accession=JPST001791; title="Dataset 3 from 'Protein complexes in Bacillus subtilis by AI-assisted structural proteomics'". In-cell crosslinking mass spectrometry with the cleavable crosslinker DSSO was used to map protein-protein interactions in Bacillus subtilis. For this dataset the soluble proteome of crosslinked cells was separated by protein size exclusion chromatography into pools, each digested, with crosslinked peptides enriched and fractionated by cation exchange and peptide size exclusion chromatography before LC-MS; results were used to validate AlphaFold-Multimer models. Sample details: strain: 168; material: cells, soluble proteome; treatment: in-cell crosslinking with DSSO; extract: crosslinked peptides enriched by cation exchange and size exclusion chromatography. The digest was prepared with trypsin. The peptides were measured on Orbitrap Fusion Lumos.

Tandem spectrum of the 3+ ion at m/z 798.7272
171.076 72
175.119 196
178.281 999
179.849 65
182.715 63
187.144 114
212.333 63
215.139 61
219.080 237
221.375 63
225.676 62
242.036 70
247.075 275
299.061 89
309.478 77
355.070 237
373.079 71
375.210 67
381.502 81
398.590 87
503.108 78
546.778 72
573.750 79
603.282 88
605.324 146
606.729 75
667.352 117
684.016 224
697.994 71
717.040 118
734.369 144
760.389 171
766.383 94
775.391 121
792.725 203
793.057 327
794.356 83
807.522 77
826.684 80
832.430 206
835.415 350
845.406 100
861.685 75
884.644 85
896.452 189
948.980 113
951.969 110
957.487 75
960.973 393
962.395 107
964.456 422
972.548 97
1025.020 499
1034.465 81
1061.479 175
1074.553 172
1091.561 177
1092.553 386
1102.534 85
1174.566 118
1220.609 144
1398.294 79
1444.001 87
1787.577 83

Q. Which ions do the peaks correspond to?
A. y1 = 175.119, int(TL-CO) = 187.144, int(TL) = 215.139, a2 = 219.080, b2 = 247.075, y9++ = 546.778, b5 = 603.282, y5 = 605.324, y11++ = 667.352, y6 = 734.369, y19+++ = 760.389, y13-H2O++ = 766.383, y13++ = 775.391, precursor-H2O+++ = 792.725, precursor-NH3+++ = 793.057, y7 = 835.415, b7 = 845.406, y15++ = 896.452, y16-H2O++ = 951.969, y16++ = 960.973, y8 = 964.456, y17++ = 1025.020, b9 = 1061.479, y18++ = 1074.553, y9 = 1092.553, b10 = 1174.566, y10 = 1220.609

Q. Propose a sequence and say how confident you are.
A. DMVKEEISELQKETETLSER
Posterior probability: 0.99